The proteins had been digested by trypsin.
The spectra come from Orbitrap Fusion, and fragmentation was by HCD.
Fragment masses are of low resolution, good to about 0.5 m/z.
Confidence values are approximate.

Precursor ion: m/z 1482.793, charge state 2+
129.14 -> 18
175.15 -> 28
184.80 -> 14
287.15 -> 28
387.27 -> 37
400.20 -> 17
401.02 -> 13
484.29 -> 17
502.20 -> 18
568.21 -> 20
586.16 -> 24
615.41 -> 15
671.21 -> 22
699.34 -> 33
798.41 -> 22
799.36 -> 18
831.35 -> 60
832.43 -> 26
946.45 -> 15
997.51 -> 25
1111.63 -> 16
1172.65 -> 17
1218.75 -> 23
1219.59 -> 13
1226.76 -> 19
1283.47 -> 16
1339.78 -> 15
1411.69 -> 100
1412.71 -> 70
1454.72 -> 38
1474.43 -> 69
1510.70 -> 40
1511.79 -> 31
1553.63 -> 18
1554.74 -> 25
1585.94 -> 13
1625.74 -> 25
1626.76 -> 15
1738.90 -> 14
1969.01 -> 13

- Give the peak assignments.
  y1+ = 175.15, y3+ = 387.27, y4+ = 502.20, y5+ = 615.41, y7+ = 831.35, y8+ = 946.45, y10+ = 1172.65, y13+ = 1411.69, y14+ = 1510.70, y15+ = 1625.74, y16+ = 1738.90, y23++ = 1218.75, y24++ = 1283.47, b3+ = 287.15, b4+ = 400.20, b6+ = 586.16, b7+ = 699.34, b8+ = 798.41, b10+ = 997.51, b11+ = 1111.63, b12+ = 1226.76, b14+ = 1454.72, b15+ = 1553.63, y4-H2O+ = 484.29, b6-H2O+ = 568.21, a7+ = 671.21, b13+ or y25++ = 1339.78, y7+ M+1 = 832.43, y13+ M+1 = 1412.71, y14+ M+1 = 1511.79, y15+ M+1 = 1626.76

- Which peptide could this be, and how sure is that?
  SQAIEGLVKANDIDVPAALIDSEIDVLR (99%)

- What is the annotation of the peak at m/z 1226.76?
  At m/z 1226.76: b12+, corresponding to the first 12 residues (SQAIEGLVKAND), charge 1+.

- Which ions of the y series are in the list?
  y1, y3, y4, y5, y7, y8, y10, y13, y14, y15, y16, y23 and y24.

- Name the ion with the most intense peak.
  That peak, m/z 1411.69, is y13+: the last 13 residues (PAALIDSEIDVLR), charge 1+.